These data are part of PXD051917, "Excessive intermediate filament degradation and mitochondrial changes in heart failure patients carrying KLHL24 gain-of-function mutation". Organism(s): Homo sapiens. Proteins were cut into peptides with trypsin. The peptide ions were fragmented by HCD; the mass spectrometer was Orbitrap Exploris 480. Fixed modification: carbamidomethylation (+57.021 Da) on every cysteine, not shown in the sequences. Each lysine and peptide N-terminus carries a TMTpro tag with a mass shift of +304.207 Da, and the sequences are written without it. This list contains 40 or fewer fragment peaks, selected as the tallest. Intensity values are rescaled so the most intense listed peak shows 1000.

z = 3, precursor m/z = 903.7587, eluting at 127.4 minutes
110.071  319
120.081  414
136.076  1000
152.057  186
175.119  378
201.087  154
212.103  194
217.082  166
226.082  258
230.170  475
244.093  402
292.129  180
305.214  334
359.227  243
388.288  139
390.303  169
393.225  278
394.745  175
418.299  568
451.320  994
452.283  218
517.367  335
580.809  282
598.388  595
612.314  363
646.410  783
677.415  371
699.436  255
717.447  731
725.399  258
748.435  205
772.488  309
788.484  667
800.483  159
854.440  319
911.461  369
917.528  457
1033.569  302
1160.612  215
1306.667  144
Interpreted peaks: 120.081 = F immonium, 175.119 = y1, 305.214 = whole tag, 393.225 = y3, 452.283 = b1, 612.314 = b2, 725.399 = b3, 748.435 = y6, 854.440 = b4, 911.461 = b5, 1033.569 = y9, 1306.667 = y12
Top hit: FCLEGM[Oxidation]EESGSEGLDELIFAR, probability 0.99
Modified residues: oxidation on M6
Mass error: -3.4 ppm
Cleavages seen: 10 of 20
Protein match: Cytosolic non-specific dipeptidase (CNDP2, Q96KP4)
Species: Homo sapiens
Residues the ladder does not order: M6-S9, G10-E12, G13-D15, E16-I18, F19-A20